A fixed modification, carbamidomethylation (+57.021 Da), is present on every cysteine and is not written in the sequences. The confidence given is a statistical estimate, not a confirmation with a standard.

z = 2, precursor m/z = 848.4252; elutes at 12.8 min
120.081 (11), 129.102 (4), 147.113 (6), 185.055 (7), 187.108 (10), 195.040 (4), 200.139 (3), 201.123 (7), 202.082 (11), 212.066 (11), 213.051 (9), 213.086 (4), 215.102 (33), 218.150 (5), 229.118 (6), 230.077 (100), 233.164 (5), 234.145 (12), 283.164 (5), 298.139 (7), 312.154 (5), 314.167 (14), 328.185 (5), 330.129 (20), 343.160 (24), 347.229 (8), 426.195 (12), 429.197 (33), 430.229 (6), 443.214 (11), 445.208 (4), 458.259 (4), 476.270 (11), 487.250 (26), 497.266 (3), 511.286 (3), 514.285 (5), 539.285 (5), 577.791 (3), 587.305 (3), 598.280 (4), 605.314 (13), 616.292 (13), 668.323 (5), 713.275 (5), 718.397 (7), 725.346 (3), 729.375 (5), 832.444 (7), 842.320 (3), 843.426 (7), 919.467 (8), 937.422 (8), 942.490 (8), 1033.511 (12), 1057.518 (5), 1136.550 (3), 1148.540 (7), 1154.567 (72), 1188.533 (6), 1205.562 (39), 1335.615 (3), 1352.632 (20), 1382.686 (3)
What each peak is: 147.113 y1, 218.150 y2, 430.229 y4, 487.250 y5, 616.292 y6, 729.375 y7, 843.426 y8, 942.490 y9, 1057.518 y10, 1154.567 y11, 577.791 y11++, 1382.686 y13, 215.102 b2, 314.167 b3, 429.197 b4, 129.102 y1-H2O, 200.139 y2-H2O, 201.123 y2-NH3, 598.280 y6-H2O, 1136.550 y11-H2O, 187.108 a2, 312.154 internal PDV, 328.185 internal VDI, 330.129 internal DVD, 426.195 internal PDVN, 443.214 internal DVDI, 539.285 internal PDVNI, 668.323 internal PDVNIE
Possible peptides: {"VDVDIPDVNIEGPDAK": 0.80, "VDVEVPDVNIEGPDAK": 0.15, "VDIDVPDVNIEGPDAK": 0.05}
Precursor neutral mass: 1694.836 Da

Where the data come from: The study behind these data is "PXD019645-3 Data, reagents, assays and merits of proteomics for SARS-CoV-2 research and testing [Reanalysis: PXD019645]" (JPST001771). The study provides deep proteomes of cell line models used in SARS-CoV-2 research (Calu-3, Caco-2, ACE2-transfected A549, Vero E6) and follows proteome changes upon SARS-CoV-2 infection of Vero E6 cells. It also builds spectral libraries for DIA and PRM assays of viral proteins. Sample details: material: cells. The proteins were cleaved with trypsin. Acquired on Orbitrap Fusion Lumos.